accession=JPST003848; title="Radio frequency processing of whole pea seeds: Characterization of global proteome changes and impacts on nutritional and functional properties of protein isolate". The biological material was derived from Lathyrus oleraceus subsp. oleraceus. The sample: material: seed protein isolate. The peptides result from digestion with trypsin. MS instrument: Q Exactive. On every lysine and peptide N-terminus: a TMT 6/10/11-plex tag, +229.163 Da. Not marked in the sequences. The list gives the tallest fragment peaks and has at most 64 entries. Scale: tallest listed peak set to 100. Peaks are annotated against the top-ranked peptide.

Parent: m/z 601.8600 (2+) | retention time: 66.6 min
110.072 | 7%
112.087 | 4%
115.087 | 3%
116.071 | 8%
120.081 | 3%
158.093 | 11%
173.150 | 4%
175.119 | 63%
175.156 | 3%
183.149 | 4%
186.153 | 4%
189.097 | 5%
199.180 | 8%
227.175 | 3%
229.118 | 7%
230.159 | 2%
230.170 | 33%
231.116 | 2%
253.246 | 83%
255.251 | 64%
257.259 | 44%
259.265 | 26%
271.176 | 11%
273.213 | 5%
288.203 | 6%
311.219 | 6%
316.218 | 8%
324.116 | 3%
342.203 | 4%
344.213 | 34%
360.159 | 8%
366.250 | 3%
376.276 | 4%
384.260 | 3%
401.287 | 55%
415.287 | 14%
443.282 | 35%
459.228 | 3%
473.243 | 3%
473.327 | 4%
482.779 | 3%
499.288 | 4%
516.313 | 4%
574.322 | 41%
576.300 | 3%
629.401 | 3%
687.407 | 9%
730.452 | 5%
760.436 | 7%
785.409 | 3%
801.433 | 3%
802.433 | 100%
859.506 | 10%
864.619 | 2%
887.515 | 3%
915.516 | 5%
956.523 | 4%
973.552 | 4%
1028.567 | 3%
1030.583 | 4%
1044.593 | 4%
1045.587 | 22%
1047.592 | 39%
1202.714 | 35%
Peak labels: y1 +R = 175.119, y2 +L = 288.203, y3 +L = 401.287, y4 +D = 516.313, y5 +L = 629.401, y6 +M = 760.436, y7 +V = 859.506, b1 +N = 344.213, b2 +V = 443.282, b3 +M = 574.322, b4 +L = 687.407, b5 +D = 802.433, b6 +L = 915.516, y1-17 = 158.093, y2-17 = 271.176, y3-17 = 384.260, y4-17 = 499.288, b5-17 = 785.409, a1 = 316.218, a2 = 415.287, parent = 1202.714, internal-LL-28 = 199.180, internal-LL = 227.175, internal-LD = 229.118, internal-VM = 231.116, internal-LDL = 342.203, internal-MLD = 360.159, internal-VMLD = 459.228, internal-MLDL = 473.243, R-17 immonium = 112.087, whole tag = 230.170
Top candidate: NVMLDLLR (0.99)
PTMs: only the fixed ones
Chemical formula: C50[13C]4H96N13[15N]O14S
Mass error: -0.1 ppm
Bond coverage: 7 of 7
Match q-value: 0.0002
Source protein: Glucose-1-phosphate adenylyltransferase (agpS2, Q43816)